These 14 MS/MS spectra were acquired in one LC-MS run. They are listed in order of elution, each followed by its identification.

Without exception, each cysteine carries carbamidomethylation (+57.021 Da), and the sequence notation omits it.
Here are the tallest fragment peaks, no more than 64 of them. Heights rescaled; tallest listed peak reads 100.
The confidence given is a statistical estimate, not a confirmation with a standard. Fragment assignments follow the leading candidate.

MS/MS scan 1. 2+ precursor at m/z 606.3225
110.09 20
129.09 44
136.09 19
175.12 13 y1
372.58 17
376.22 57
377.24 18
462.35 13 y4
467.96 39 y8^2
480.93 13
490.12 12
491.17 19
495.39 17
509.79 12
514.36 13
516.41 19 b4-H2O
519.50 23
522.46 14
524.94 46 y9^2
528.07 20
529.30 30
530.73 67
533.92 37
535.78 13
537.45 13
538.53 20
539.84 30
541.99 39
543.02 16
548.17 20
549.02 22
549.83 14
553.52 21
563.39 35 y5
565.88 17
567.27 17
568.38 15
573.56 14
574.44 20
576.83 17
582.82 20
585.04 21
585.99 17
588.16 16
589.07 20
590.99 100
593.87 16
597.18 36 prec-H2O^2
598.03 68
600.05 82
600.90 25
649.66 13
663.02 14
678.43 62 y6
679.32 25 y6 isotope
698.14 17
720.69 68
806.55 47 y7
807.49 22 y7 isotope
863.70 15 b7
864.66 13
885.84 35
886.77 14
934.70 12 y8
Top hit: YNKKDTLSSR - 0.99
Modified residues: none
Error: -0.1 ppm
Bonds covered: 8 of 9
Order taken from the database: none

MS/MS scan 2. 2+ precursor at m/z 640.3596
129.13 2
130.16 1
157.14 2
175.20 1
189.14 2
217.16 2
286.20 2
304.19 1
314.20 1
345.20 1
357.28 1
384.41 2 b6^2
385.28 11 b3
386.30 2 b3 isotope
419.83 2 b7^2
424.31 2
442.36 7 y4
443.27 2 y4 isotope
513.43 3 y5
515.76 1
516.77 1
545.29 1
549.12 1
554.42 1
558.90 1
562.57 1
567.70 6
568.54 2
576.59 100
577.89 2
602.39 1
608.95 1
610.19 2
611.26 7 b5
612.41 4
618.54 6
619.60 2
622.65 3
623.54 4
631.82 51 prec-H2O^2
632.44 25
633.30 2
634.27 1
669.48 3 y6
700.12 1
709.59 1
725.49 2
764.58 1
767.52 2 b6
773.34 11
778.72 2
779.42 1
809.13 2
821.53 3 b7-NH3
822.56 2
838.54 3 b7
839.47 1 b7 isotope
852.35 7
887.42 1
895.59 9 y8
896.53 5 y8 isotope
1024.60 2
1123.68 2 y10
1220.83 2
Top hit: RVEPERAPPTK - 0.99
Modified residues: none
Error: +0.2 ppm
Bonds covered: 5 of 10
Protein: Myosin-B/C (O00936)
Order taken from the database: V2-E3, P4-E5, P8-K11

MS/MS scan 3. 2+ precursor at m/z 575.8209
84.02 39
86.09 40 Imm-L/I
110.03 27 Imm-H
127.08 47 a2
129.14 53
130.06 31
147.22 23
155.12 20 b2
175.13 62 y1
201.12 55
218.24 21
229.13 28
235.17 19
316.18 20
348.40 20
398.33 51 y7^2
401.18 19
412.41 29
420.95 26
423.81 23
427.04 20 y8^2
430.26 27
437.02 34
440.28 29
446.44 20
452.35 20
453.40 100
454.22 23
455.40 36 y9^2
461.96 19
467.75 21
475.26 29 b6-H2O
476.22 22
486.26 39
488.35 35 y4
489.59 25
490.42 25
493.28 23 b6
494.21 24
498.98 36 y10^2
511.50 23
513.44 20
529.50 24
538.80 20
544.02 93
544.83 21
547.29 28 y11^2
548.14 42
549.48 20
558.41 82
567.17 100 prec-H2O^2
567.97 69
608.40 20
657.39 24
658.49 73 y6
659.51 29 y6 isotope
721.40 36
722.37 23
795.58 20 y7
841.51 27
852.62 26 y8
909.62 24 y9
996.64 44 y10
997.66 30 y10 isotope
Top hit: GPSGGHGLLVTR - 0.99
Modified residues: none
Error: +1.6 ppm
Bonds covered: 8 of 11
Protein: Uncharacterized protein (TGME49_224820, S8EU85)
Order taken from the database: G7-L8, L9-T11

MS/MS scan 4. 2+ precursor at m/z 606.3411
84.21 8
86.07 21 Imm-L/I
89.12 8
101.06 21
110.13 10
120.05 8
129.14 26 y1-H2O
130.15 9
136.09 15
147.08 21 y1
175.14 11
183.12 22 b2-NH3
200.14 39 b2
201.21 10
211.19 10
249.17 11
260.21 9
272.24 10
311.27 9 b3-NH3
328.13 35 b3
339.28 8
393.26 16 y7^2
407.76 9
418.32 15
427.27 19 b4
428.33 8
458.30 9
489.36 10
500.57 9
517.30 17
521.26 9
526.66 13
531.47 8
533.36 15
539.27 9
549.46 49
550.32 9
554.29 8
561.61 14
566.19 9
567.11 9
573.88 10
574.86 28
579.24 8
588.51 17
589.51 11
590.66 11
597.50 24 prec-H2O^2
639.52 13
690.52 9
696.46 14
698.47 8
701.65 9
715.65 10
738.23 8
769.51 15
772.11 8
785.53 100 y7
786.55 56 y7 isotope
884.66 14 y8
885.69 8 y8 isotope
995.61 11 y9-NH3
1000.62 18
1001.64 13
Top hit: AQQVPSLQNVK - 0.90
Modified residues: none
Error: +0.5 ppm
Bonds covered: 4 of 10
Protein: Actin like protein ALP2a (ALP2A, A0A125YYA2)
Order taken from the database: A1-Q2, P5-V10

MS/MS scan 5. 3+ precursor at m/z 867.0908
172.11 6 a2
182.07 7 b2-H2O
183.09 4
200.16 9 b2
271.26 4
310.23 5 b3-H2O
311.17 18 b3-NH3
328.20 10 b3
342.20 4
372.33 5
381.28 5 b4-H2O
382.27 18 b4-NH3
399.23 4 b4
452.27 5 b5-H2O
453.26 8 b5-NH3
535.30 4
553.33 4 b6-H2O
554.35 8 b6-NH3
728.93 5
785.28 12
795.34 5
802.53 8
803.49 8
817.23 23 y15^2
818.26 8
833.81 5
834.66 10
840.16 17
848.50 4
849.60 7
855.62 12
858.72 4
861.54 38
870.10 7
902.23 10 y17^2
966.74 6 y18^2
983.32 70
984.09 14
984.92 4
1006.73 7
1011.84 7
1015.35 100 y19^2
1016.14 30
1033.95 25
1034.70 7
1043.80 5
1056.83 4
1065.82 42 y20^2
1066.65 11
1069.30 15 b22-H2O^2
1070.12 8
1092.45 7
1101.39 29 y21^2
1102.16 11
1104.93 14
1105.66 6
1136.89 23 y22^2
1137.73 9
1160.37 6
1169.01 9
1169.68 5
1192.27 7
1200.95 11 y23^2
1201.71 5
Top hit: QAQAATPEAVPLQSM(ox)AEAGGTENRR - 0.90
Modified residues: oxidation on M15
Error: +1.9 ppm
Bonds covered: 8 of 24
Protein: Transmembrane protein (TGME49_301130, A0A125YPB0)
Order taken from the database: Q1-A2, A9-V10, P11-R25

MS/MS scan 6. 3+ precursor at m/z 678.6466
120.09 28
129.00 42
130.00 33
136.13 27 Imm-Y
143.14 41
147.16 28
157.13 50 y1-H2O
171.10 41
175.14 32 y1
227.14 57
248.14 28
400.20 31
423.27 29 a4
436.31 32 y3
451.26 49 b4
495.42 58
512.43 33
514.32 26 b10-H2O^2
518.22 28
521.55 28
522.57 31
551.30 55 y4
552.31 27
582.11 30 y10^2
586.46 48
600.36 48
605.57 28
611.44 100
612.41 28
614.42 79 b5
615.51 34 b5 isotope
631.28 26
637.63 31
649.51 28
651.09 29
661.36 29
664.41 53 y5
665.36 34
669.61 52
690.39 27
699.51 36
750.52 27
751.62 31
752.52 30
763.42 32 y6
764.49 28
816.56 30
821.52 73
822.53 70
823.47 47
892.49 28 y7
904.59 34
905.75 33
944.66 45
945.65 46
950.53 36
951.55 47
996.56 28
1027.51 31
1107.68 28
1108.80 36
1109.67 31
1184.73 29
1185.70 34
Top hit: IEAHYEAGSSPEVIDNM(ox)R - 0.99
Modified residues: oxidation on M17
Error: +1.0 ppm
Bonds covered: 9 of 17
Protein: Transmembrane protein (TGME49_222400, S8GJP5)
Order taken from the database: I1-H4, E6-G8, S9-P11, N16-M17

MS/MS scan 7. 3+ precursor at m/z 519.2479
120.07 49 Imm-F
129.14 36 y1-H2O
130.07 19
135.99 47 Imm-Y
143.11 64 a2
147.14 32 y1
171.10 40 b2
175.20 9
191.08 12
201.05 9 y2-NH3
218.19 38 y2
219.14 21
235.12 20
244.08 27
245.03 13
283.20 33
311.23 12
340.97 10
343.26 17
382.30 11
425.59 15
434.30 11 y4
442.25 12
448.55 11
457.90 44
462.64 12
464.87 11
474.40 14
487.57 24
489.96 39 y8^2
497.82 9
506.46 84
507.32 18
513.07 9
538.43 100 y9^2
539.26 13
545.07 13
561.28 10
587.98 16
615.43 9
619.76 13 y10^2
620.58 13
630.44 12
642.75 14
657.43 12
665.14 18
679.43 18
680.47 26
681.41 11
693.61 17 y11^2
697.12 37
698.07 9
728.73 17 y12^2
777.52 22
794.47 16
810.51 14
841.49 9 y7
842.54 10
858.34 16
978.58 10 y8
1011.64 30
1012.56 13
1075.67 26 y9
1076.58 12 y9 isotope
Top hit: VAFYPHM(ox)LM(ox)TDAK - 0.99
Modified residues: oxidation on M7 and oxidation on M9
Error: +0.5 ppm
Bonds covered: 9 of 12
Order taken from the database: M7-M9, T10-D11

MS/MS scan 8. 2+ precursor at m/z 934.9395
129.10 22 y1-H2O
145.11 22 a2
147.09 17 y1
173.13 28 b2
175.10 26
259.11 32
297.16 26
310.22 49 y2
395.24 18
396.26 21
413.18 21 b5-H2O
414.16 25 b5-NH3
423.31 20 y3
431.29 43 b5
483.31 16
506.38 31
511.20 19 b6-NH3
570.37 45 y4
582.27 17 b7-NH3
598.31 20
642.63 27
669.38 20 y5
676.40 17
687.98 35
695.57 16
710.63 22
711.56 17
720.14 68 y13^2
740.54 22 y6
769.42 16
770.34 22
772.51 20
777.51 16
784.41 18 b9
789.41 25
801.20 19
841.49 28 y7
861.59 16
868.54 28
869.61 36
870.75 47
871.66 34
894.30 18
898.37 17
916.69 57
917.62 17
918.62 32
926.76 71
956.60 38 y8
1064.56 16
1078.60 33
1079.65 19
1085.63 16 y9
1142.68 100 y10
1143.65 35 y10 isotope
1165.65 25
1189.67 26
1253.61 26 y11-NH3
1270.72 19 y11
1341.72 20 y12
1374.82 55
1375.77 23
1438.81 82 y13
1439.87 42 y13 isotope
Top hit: TAGNSPAQGEDTAVM(ox)LYK - 0.99
Modified residues: oxidation on M15
Error: +1.2 ppm
Bonds covered: 14 of 17
Protein: Thioredoxin, putative (TGME49_216510, S8EQ99)
Order taken from the database: T1-A2, G3-S5

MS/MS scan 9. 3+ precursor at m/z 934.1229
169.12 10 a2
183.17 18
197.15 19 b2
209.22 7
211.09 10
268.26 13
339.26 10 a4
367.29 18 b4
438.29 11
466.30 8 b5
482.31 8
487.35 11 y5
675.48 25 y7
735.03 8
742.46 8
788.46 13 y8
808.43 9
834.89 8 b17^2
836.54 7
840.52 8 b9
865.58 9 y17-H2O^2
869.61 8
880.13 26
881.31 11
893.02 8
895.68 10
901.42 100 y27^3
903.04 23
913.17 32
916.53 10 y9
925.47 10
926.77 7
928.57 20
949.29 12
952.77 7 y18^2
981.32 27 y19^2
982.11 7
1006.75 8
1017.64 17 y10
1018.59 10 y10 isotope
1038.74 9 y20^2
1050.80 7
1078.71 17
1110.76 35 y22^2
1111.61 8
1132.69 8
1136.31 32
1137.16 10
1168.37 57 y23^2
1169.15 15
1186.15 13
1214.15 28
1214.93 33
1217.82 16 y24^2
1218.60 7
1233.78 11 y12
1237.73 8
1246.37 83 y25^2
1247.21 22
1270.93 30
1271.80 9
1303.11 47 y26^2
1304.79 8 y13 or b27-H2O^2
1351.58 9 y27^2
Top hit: VPLGVDGSDGRPM(ox)QAATDTQLTSPSAGR - 0.99
Modified residues: oxidation on M13
Error: +0.4 ppm
Bonds covered: 16 of 27
Protein: Uncharacterized protein (TGME49_247050, S8EV82)
Order taken from the database: G7-S8, R11-A16, T22-S23, P24-R28

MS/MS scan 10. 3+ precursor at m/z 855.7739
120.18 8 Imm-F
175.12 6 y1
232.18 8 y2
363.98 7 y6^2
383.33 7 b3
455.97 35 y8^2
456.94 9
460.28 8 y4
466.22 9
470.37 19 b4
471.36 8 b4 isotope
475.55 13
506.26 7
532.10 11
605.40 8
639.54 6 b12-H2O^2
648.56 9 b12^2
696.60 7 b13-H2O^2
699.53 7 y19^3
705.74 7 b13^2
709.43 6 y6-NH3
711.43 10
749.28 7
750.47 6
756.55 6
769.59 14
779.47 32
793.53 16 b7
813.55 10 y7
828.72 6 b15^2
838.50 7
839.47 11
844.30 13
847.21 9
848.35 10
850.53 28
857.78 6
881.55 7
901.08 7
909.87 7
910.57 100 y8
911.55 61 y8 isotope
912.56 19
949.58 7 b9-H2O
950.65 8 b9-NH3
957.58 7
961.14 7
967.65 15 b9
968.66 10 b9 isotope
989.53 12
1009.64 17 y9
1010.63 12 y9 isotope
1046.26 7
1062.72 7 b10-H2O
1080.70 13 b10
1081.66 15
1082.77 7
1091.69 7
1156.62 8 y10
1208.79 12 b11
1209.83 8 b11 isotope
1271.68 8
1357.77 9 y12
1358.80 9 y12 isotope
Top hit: RLISPPESSLQSNFVPSHEEVGR - 0.99
Modified residues: none
Error: +0.6 ppm
Bonds covered: 15 of 22
Protein: Uncharacterized protein (TGME49_235380, S8EZW4)
Order taken from the database: R1-I3, P5-E7, H18-E19, E20-V21

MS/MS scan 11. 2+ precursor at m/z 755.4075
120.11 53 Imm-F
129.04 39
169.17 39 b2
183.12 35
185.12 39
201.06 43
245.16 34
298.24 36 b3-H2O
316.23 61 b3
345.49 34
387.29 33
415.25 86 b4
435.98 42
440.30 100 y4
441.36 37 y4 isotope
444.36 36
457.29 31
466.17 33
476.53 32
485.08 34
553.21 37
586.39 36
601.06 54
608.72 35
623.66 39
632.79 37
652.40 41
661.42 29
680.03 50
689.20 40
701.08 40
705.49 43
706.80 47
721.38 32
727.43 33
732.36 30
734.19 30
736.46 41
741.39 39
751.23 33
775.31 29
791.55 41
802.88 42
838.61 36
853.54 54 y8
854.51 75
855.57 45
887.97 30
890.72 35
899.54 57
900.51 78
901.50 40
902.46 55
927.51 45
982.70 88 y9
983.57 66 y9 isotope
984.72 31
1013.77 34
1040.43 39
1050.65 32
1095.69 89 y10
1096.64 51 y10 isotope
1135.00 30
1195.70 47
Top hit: APFVLEGNEIPAPR - 0.99
Modified residues: none
Error: +1.1 ppm
Bonds covered: 6 of 13
Protein: Peptidase M16 middle/third domain-containing protein (TGME49_314850, S8GBT0)
Order taken from the database: A1-P2, G7-I10, P11-R14

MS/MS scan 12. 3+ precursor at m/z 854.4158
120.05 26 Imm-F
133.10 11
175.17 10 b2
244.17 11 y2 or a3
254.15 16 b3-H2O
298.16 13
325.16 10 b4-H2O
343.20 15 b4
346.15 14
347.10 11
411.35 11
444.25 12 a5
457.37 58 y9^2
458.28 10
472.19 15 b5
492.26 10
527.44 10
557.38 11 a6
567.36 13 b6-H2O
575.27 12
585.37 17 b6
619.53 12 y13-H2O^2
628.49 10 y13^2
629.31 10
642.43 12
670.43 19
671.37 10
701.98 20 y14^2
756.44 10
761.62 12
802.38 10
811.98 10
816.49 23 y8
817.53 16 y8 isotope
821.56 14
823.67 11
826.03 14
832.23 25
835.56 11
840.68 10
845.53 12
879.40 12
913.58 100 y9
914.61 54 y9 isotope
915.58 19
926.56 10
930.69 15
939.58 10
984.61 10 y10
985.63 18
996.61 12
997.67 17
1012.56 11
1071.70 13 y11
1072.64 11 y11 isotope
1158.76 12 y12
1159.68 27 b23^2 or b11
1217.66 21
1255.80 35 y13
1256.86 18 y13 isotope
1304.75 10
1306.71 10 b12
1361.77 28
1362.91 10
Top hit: SSPAEITEDTQFPSSAPPSFLGAPK - 0.99
Modified residues: none
Error: -3.0 ppm
Bonds covered: 11 of 24
Protein: Uncharacterized protein (TGME49_244470, S8GFE9)
Order taken from the database: P3-A4, T7-Q11, P18-K25

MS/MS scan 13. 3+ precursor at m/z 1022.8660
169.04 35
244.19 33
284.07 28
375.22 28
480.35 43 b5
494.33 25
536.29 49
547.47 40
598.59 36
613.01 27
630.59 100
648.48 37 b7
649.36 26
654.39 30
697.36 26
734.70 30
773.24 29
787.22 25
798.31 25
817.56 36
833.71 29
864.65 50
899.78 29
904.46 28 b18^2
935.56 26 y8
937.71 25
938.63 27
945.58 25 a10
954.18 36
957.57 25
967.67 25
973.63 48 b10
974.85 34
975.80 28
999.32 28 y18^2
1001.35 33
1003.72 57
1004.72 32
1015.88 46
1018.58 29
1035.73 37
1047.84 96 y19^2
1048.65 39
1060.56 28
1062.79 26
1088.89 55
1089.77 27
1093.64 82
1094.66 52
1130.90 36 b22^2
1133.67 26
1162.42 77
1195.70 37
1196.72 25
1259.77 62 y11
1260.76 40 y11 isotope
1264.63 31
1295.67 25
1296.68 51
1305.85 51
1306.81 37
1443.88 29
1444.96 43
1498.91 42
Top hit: LGLPVPADPLPPPDEPTTPQVQM(ox)VDSALR - 0.90
Modified residues: oxidation on M23
Error: +0.6 ppm
Bonds covered: 7 of 28
Protein: P-type phospholipid transporter (TGME49_247690, A0A125YTQ9)
Order taken from the database: L1-V5, P6-A7, D8-L10, P12-T18, P19-V21, M23-R29

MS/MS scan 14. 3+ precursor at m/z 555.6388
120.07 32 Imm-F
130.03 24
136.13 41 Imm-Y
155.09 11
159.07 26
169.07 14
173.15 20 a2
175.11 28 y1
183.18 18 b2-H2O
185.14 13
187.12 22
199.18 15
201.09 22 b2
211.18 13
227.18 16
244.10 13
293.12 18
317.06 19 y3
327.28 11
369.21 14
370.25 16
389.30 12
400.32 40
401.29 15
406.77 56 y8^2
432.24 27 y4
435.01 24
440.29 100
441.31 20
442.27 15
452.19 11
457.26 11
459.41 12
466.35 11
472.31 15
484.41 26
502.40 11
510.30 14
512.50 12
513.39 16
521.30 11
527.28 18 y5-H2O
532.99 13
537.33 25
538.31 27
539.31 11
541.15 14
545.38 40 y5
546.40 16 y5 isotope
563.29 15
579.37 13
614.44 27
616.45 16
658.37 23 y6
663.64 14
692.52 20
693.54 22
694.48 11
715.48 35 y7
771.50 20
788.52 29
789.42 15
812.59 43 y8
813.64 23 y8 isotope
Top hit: LSSLFAAYPGILDAAR - 0.99
Modified residues: none
Error: +0.7 ppm
Bonds covered: 8 of 15
Protein: Uncharacterized protein (TGME49_269290, S8GIN8)
Order taken from the database: L1-S2, S3-Y8

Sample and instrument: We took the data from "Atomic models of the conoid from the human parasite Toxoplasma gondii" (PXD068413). The sample derives from Toxoplasma gondii. Cryo-EM structures of the Toxoplasma gondii conoid complexes were determined and conoid proteins identified. Proteomics of isolated conoid preparations (gel-separated, pooled sections) supported protein identification; a single run is deposited. For digestion, trypsin was used. Recorded on Orbitrap Eclipse. Low-resolution MS/MS; allow 0.5 m/z on fragment masses.